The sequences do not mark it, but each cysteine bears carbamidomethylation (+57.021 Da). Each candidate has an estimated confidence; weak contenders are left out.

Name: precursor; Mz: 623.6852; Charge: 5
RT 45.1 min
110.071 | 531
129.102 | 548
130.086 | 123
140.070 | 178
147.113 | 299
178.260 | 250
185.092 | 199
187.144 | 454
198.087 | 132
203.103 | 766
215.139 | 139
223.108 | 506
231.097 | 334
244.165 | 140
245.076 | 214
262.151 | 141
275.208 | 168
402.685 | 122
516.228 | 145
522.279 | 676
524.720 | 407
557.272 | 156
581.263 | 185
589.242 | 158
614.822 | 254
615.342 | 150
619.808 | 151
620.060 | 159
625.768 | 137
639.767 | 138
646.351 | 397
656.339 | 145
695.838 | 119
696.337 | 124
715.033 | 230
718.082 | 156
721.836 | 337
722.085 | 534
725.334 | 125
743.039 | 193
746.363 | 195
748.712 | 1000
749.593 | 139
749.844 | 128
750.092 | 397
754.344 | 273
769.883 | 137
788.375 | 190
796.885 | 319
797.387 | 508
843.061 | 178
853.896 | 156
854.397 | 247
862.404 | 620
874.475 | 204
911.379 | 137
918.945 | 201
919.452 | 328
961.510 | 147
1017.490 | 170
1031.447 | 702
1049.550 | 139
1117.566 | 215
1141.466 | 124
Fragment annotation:
mz,ion
147.113,y1 +K
275.208,y2 +K
874.475,y7
961.510,y8 +S
695.838,y12^2
746.363,y13^2 +T
796.885,y14^2 +T
862.404,y15^2 +M
918.945,y16^2 +L
843.061,y22^3
231.097,b2 +TE
1141.466,b10
639.767,b11^2 +H
129.102,y1-H2O
130.086,y1-NH3
788.375,y14-NH3^2
853.896,y15-NH3^2
203.103,a2
110.071,Imm-H
696.337,y12^2 iso1
797.387,y14^2 iso1
854.397,y15-NH3^2 iso1
919.452,y16^2 iso1
Proposed peptide: TEDEIHEDTAHLMTTSNNNSNNKNEKK, 99%
Calculated monoisotopic mass: 3113.3956 Da; Precursor mass error: -1.9 ppm; Bonds covered: 12 of 26; Protein match: Shugoshin (SGO1, Q08490); Protein's organism: Saccharomyces cerevisiae; Precursor neutral mass: 3113.390 Da; Order not fixed by the main ion series: T1-E2, D3-I5, H6-A10, S16-N19, N21-E25

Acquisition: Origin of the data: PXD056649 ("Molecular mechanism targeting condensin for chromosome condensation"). Sample species: Saccharomyces cerevisiae. Protein cleavage by trypsin. Measurements were performed with Orbitrap Fusion Lumos as the instrument.